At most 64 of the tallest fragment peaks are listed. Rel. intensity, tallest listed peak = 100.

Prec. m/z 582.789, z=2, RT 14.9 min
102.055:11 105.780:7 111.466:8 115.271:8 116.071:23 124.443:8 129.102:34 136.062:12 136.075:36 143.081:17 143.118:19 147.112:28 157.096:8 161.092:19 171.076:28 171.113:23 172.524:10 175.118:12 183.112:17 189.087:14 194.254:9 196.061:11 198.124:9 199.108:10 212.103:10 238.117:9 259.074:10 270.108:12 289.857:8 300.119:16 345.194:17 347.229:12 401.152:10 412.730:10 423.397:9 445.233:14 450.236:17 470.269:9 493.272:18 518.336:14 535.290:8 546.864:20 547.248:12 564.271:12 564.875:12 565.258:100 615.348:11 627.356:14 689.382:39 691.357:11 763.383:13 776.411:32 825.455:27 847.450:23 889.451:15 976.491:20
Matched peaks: 102.055 -> Imm-E, 129.102 -> y1-H2O, 147.112 -> y1, 161.092 -> a2, 171.076 -> b2-H2O, 189.087 -> b2, 300.119 -> b3-H2O, 345.194 -> y7++, 347.229 -> y3, 689.382 -> y7, 776.411 -> y8, 847.450 -> y9, 976.491 -> y10
Peptide: STEASPSASSIK
Assignment confidence: very high
Close rivals: none close
Calculated monoisotopic mass: 1163.5670 Da
Intensity explained: 31%
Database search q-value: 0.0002

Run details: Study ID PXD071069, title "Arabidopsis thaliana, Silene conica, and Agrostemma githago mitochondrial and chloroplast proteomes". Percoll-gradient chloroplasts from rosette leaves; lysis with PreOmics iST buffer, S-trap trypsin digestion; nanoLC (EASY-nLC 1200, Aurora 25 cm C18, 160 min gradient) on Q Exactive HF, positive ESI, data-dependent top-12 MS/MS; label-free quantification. The sample: organism: Arabidopsis thaliana; strain: Col-0; material: purified chloroplasts from rosette leaves; time: about 9 weeks after sowing; medium: potting mix, short day (10 h light); extract: PreOmics iST lysis, S-trap tryptic digest. Proteolysis: trypsin. Instrument and fragmentation method: Q Exactive HF, HCD.